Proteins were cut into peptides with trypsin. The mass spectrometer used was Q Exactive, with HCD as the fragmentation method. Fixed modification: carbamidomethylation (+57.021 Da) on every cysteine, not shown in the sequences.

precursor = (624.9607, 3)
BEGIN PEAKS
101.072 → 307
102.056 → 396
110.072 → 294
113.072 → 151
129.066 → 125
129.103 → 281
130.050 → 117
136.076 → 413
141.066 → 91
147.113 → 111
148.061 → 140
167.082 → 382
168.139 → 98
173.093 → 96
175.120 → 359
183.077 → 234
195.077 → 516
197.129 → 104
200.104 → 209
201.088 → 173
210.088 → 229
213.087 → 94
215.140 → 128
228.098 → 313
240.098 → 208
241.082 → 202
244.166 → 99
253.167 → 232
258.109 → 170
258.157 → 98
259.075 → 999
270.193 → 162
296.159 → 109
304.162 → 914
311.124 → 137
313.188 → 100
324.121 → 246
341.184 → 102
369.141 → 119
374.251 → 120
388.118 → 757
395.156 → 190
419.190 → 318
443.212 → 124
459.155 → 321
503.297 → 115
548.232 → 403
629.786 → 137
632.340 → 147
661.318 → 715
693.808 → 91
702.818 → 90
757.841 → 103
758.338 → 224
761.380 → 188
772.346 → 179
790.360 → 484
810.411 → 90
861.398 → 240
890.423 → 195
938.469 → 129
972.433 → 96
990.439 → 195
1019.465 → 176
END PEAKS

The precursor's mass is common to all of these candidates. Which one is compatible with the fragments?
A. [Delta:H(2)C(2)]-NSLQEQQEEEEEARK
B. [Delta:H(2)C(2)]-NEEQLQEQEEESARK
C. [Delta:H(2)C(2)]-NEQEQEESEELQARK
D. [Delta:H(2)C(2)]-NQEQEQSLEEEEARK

A
A count of matched b and y ions gives 11 for A, 3 for B, 3 for C and 7 for D.

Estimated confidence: fairly high, 85%
Marked peaks:
101.072,Imm-Q
102.056,Imm-E
113.072,a1
129.103,y1-H2O
141.066,b1
147.113,y1
200.104,a2
210.088,b2-H2O
228.098,b2
313.188,a3
341.184,b3
374.251,y3
503.297,y4
629.786,y10-NH3 2+
632.340,y5
693.808,y11-H2O 2+
702.818,y11 2+
757.841,y12-H2O 2+
758.338,y12-NH3 2+
761.380,y6
890.423,y7
1019.465,y8